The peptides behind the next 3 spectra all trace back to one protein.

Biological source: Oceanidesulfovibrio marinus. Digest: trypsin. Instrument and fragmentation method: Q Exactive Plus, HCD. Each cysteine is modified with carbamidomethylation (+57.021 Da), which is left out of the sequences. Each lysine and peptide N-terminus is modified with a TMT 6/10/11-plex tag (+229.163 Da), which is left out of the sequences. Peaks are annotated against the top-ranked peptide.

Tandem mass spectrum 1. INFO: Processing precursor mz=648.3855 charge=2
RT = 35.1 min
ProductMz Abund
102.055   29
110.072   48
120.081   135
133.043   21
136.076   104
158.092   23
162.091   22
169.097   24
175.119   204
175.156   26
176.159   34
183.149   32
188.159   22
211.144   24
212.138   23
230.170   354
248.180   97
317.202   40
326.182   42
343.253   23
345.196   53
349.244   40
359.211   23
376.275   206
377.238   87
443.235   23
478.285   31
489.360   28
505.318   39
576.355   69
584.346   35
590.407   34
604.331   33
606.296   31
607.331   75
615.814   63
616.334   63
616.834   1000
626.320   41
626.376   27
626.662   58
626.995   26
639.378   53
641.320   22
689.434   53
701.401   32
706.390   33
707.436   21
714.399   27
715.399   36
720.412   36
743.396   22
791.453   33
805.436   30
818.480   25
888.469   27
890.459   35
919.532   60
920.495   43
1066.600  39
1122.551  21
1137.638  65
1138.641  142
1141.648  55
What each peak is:
  376.28 y1
  505.32 y2
  576.36 y3
  689.43 y4
  818.48 y5
  919.53 y6
  377.24 b1
  478.29 b2
  607.33 b3
  720.41 b4
  791.45 b5
  920.50 b6
  349.24 a1
  639.38 precursor-H2O^2+
  102.06 imm. E
  120.08 imm. F
  230.17 tag ion
Top hit: FTELAEK (confidence 99%)

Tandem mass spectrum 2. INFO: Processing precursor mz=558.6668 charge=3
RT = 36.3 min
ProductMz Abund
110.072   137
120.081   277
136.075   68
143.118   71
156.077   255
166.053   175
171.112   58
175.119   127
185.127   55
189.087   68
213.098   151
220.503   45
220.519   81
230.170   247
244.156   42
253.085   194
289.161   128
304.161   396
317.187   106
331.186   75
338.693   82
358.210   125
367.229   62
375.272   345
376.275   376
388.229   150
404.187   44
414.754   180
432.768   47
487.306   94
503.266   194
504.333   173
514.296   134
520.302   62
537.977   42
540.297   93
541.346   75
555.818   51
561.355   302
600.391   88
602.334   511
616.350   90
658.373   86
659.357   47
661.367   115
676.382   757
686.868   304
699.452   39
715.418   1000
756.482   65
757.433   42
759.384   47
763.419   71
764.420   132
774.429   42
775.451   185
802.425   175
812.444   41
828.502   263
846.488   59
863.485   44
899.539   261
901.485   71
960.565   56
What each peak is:
  376.28 y1
  504.33 y2
  561.36 y3
  676.38 y4
  338.69 y4^2+
  775.45 y5
  388.23 y5^2+
  846.49 y6
  503.27 b3
  602.33 b4
  715.42 b5
  828.50 b6
  899.54 b7
  487.31 y2-NH3
  244.16 y2-NH3^2+
  658.37 y4-H2O
  659.36 y4-NH3
  143.12 internal AV-CO
  171.11 internal AV
  185.13 internal LA
  230.17 tag ion
Top hit: TGDVILAVN[+0.9840]GQK (confidence 99%)

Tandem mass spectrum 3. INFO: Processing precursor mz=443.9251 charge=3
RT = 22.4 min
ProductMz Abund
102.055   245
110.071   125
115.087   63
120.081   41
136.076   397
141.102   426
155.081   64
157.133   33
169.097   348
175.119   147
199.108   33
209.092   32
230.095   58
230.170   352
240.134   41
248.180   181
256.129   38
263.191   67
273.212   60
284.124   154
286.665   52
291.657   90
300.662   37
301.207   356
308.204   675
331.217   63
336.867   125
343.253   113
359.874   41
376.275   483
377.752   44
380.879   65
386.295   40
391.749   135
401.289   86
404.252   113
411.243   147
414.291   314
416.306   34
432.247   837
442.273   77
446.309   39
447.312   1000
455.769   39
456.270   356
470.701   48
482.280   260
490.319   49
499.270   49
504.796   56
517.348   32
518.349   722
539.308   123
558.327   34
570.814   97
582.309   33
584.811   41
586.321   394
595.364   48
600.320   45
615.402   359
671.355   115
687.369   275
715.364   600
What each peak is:
  376.28 y1
  447.31 y2
  518.35 y3
  615.40 y4
  308.20 y4^2+
  301.21 b1
  432.25 b2
  586.32 b4
  715.36 b5
  273.21 a1
  404.25 a2
  558.33 a4
  687.37 a5
  141.10 internal PA-CO
  155.08 internal PG
  169.10 internal PA
  240.13 internal PAA
  284.12 internal PGE
  102.06 imm. E
  230.17 tag ion
Top hit: AMPGEPAAK (confidence 99%)

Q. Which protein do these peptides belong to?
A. Probable periplasmic serine endoprotease DegP-like (DQK91_11640, A0A6P1ZI47).

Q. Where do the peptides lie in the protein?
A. FTELAEK (36-42), AMPGEPAAK (297-305), TGDVILAVNGQK (310-321).

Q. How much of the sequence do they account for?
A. 6% (28 of 476 residues).